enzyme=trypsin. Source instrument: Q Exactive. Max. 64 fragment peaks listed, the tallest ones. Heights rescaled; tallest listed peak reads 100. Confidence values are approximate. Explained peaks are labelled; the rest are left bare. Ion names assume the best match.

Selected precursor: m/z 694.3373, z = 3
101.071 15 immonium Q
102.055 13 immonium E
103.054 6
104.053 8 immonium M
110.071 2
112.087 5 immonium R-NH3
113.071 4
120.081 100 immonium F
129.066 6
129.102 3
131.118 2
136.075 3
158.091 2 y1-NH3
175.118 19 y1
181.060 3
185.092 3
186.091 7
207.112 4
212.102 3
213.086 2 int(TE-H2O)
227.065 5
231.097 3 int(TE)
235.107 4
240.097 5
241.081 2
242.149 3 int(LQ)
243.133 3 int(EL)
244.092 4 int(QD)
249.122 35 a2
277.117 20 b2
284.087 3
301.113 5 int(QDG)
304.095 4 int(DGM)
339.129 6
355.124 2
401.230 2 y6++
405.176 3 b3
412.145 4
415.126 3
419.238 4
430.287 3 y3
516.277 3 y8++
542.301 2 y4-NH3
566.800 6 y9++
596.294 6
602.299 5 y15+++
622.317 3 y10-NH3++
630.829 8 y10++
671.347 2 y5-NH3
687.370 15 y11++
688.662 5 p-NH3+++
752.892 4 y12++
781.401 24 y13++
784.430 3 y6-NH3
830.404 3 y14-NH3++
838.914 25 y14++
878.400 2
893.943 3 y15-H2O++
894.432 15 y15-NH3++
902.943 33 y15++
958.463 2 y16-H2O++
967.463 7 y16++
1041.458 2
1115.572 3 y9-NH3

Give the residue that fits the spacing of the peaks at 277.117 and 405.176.
The gap comes to 128.059. The residue that fits is glutamine (Q), residue mass 128.059.

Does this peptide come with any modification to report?
Negative.

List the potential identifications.
FEQDGMLQTTELEEVRR 0.99